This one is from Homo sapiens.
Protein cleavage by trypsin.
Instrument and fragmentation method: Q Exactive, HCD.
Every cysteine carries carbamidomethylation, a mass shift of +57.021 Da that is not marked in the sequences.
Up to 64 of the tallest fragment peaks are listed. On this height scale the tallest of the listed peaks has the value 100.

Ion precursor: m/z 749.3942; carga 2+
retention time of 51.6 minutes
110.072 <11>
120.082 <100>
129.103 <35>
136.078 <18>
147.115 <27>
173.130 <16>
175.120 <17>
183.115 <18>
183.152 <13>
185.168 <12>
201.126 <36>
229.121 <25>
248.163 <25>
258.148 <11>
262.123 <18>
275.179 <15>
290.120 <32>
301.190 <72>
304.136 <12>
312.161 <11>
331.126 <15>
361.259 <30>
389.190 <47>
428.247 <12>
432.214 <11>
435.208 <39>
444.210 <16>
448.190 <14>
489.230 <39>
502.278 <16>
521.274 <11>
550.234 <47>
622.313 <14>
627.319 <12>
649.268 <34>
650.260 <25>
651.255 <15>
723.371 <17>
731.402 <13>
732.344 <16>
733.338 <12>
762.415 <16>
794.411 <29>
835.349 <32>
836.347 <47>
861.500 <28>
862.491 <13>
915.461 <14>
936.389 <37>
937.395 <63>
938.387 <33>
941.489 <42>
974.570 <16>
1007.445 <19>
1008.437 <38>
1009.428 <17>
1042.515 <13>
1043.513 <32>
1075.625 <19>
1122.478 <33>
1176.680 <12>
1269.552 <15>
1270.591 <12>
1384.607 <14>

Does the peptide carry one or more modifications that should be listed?
No, nothing to report.

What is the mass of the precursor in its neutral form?
The neutral mass is 1496.774 Da, from (m/z − 1.00728) × 2.

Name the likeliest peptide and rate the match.
- ISENLFATTGYPGK (almost certain)

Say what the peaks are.
147.115 (y1) | 301.190 (y3) | 521.274 (y5) | 622.313 (y6) | 723.371 (y7) | 794.411 (y8) | 941.489 (y9) | 201.126 (b2) | 444.210 (b4) | 129.103 (y1-H2O) | 389.190 (y8-NH3²⁺) | 183.115 (b2-H2O) | 312.161 (b3-H2O) | 173.130 (a2) | 331.126 (internal SEN) | 120.082 (imm(F)) | 136.078 (imm(Y))

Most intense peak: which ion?
m/z 120.082, ion imm(F), the immonium ion of phenylalanine.

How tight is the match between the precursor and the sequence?
Calculation gives m/z 749.3828, hence an error of +15.2 ppm.

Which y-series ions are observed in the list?
y1, y3, y5, y6, y7, y8 and y9.

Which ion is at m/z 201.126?
The annotation at m/z 201.126 is b2, which stands for the first 2 residues (IS), charge 1+.